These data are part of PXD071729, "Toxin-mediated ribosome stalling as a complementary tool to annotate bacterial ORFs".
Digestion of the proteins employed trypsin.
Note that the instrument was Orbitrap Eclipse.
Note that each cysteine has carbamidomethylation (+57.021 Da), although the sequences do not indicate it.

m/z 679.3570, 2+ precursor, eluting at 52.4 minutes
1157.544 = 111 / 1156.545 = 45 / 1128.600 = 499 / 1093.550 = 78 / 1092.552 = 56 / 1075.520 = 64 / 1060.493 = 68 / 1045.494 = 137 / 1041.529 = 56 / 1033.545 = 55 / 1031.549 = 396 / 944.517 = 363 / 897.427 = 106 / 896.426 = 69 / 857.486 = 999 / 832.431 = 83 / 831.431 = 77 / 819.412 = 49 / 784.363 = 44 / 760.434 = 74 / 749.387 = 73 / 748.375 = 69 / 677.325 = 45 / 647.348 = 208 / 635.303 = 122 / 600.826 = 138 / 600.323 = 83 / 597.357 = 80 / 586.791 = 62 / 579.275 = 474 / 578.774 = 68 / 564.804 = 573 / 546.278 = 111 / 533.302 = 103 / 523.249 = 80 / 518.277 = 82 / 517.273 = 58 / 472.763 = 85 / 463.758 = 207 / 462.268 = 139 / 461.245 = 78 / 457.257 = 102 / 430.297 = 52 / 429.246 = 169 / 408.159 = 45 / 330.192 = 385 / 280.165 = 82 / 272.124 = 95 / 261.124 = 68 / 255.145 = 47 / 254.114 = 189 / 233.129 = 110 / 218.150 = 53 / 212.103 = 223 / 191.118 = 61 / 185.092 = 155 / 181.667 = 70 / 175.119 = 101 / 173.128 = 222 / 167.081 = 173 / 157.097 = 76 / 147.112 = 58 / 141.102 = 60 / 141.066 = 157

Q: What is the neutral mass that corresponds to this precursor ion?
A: It is 1356.699 Da, since (m/z − 1.00728) × 2 gives that value.

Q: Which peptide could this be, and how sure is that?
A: GTAPSSPLNATVSR (prob. 0.99)

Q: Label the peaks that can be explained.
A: b2-H2O 141.066; int. PS-CO 157.097; int. PS-H2O 167.081; y1 175.119; int. PS 185.092; b3-H2O 212.103; int. PSS-H2O 254.114; int. PSS 272.124; y8^2 429.246; y4 462.268; y9-H2O^2 463.758; y9^2 472.763; y5 533.302; y11^2 564.804; y12^2 600.323; y6 647.348; y7 760.434; y8 857.486; y9 944.517; y10 1031.549; y11 1128.600

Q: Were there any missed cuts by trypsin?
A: No missed cleavages.

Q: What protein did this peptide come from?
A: Probable diacyglycerol O-acyltransferase tgs3 (tgs3, P9WKC5), residues 229 to 242.

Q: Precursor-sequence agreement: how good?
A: The mass error is -0.2 ppm, as the calculated m/z is 679.3571.

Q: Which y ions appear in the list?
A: y1, y4, y5, y6, y7, y8, y9, y10, y11 and y12.